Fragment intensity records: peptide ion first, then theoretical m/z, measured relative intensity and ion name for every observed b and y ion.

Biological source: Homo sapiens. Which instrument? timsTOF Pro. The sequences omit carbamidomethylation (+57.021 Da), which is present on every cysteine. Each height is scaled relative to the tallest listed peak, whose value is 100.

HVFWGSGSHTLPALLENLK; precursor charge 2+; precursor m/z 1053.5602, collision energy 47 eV
1209.58 100 [b11+]
995.45 49 [b9+]
897.54 13 [y8+]
858.39 30 [b8+]
616.37 59 [y5+]
570.28 59 [b4+]
503.28 52 [y4+]
384.20 60 [b3+]
237.13 69 [b2+]

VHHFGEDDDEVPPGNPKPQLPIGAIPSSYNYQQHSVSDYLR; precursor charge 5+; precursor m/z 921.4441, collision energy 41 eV
1645.69 41 [b15+]
1395.67 32 [y11+]
1330.66 49 [b25++]
1280.52 26 [b11+]
1274.12 55 [b24++]
1210.09 28 [b22++]
1181.45 51 [b10+]
1105.02 44 [b20++]
1104.54 10 [y9+]
1093.02 39 [y19++]
1064.51 19 [y18++]
1052.41 36 [b9+]
1028.99 46 [y17++]
976.48 39 [y8+]
972.45 100 [y16++]
923.92 67 [y15++]
880.41 92 [y14++]
871.87 42 [b16++]
839.43 40 [y7+]
836.89 32 [y13++]
822.35 47 [b7+]
752.39 40 [y6+]
707.33 20 [b6+]
689.29 42 [b12++]
653.33 67 [y5+]
640.76 21 [b11++]
591.23 64 [b10++]
578.28 36 [b5+]
526.71 72 [b9++]
521.26 39 [b4+]
469.19 88 [b8++]
451.27 51 [y3+]
374.19 56 [b3+]

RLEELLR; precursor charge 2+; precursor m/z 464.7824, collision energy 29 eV
772.46 9 [y6+]
754.45 34 [b6+]
659.37 48 [y5+]
641.36 89 [b5+]
530.33 24 [y4+]
528.28 100 [b4+]
401.29 18 [y3+]
399.24 16 [b3+]
288.20 9 [y2+]
270.19 4 [b2+]

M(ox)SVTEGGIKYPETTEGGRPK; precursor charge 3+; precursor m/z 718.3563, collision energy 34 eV
1308.61 46 [b12+]
1234.61 19 [y11+]
1082.52 18 [b10+]
1071.54 76 [y10+]
1003.51 53 [y19++]
974.49 33 [y9+]
960.00 41 [y18++]
955.45 28 [b18++]
919.46 33 [b9+]
910.46 82 [y17++]
859.94 54 [y16++]
845.45 93 [y8+]
795.42 100 [y15++]
791.36 36 [b8+]
744.40 56 [y7+]
738.40 56 [y13++]
681.85 63 [y12++]
678.28 41 [b7+]
654.81 11 [b12++]
643.35 52 [y6+]
621.25 31 [b6+]
617.81 53 [y11++]
541.76 61 [b10++]
536.28 61 [y10++]
514.31 62 [y5+]
487.75 54 [y9++]
457.29 20 [y4+]
435.19 37 [b4+]
423.23 57 [y8++]
372.70 26 [y7++]
334.14 17 [b3+]
235.07 95 [b2+]

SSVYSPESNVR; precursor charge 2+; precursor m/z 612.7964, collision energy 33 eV
951.45 32 [y8+]
788.39 78 [y7+]
750.33 5 [b7+]
701.36 100 [y6+]
604.30 32 [y5+]
524.24 24 [b5+]
475.26 16 [y4+]
437.20 18 [b4+]
274.19 28 [y2+]
274.14 31 [b3+]

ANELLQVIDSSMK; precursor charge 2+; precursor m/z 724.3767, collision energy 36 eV
1170.60 38 [b11+]
1133.62 50 [y10+]
1020.54 23 [y9+]
907.46 59 [y8+]
779.40 44 [y7+]
680.33 47 [y6+]
669.36 48 [b6+]
567.24 100 [y5+]
541.30 31 [b5+]
452.22 44 [y4+]
428.21 53 [b4+]
365.19 62 [y3+]
315.13 63 [b3+]

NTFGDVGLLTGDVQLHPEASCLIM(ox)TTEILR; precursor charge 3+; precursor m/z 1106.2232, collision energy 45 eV
1551.29 50 [y28++]
1477.75 34 [y27++]
1449.24 9 [y26++]
1343.65 36 [b25++]
1342.19 45 [y24++]
1289.64 33 [b13+]
1257.14 30 [y22++]
1200.60 70 [y21++]
1150.07 44 [y20++]
1121.56 43 [y19++]
1106.52 34 [b21++]
1064.05 49 [y18++]
1018.52 19 [b10+]
1014.52 17 [y17++]
992.54 41 [y8+]
950.49 51 [y16++]
917.47 32 [b9+]
893.94 59 [y15++]
879.46 31 [y7+]
834.42 32 [b16++]
804.39 16 [b8+]
732.43 33 [y6+]
691.30 41 [b7+]
634.28 26 [b6+]
631.38 7 [y5+]
553.32 33 [y9++]
535.21 100 [b5+]
530.33 18 [y4+]
420.19 41 [b4+]
363.17 53 [b3+]
288.20 17 [y2+]

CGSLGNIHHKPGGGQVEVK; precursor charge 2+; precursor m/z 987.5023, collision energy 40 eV
1272.68 50 [y12+]
1104.54 100 [b10+]
870.47 61 [y9+]
839.38 67 [b8+]
702.32 67 [b7+]
589.24 77 [b6+]

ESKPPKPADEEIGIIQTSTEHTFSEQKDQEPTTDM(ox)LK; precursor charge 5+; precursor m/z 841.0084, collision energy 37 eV
1299.09 21 [y22++]
1235.06 44 [y21++]
1208.58 48 [b11+]
1184.53 11 [y20++]
1079.54 8 [b10+]
950.45 32 [y8+]
821.41 100 [y7+]
746.39 51 [b14++]
667.38 32 [b6+]
661.32 67 [y11++]
623.31 36 [y5+]
604.79 67 [b11++]
540.27 45 [b10++]
522.26 60 [y4+]
407.23 58 [y3+]